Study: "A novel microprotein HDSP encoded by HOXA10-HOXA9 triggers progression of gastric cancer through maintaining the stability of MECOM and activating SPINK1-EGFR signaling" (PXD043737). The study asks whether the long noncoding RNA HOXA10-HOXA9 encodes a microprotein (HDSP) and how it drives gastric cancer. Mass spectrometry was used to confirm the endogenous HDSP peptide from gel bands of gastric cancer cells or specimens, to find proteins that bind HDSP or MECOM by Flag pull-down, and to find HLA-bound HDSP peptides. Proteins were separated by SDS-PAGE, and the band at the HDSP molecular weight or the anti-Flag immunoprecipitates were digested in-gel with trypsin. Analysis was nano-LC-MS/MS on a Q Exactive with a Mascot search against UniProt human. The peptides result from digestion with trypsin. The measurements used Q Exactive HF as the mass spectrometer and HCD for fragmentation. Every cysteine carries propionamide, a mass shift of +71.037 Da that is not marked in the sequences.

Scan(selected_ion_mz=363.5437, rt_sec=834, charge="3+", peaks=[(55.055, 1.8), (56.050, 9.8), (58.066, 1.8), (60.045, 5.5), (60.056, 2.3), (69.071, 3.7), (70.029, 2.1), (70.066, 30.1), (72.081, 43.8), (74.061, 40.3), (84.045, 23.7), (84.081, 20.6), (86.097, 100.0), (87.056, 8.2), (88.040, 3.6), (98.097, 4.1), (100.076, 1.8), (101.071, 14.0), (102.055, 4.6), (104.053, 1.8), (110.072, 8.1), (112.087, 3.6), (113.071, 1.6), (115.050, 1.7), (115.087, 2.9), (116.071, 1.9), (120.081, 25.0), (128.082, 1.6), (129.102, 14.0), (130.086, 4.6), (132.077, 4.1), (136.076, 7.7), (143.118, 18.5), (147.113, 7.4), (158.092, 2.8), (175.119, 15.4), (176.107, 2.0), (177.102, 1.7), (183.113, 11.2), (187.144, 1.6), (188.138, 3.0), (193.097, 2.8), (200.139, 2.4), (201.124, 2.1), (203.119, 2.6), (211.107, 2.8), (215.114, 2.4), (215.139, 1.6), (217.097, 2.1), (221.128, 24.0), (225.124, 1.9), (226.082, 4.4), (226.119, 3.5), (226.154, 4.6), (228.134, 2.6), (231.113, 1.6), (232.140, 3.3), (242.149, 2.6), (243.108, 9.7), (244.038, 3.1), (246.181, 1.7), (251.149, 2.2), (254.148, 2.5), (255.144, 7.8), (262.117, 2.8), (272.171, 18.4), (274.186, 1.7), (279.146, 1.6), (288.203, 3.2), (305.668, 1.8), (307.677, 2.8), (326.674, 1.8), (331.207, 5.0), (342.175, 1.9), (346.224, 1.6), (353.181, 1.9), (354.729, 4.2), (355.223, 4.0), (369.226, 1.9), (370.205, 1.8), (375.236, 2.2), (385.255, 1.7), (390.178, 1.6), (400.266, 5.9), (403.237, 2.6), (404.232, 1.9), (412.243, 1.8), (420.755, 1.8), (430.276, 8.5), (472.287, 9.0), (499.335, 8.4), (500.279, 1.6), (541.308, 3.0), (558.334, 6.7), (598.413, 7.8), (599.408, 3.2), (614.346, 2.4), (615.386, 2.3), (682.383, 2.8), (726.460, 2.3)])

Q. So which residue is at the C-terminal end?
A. Arginine (R).

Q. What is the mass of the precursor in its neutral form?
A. That works out to 1087.609 Da: (m/z − 1.00728) × 3.

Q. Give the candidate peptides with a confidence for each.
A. TFNQVVKPR
Reliability: very strong, 99%
Close rivals: n/a

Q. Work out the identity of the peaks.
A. [(72.081, "Imm-V"), (74.061, "a1+"), (70.066, "Imm-P"), (120.081, "Imm-F"), (221.128, "a2+"), (84.045, "Imm-Q-NH3"), (84.081, "Imm-K-NH3"), (272.171, "y2+"), (175.119, "y1+"), (101.071, "Imm-Q"), (499.335, "y4+"), (87.056, "Imm-N"), (255.144, "y2-NH3+"), (400.266, "y3+"), (355.223, "y6-NH3++"), (112.087, "Imm-R-NH3"), (158.092, "y1-NH3+"), (726.460, "y6+"), (342.175, "int(NQV)"), (420.755, "y7++"), (412.243, "y7-NH3++"), (231.113, "b2-H2O+"), (390.178, "int(FNQ)")]

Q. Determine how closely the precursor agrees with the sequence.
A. Referenced to the computed m/z of 363.5452, the error is -4.2 ppm.

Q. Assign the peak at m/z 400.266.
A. m/z 400.266 = y3+; the last 3 residues (KPR), charge 1+.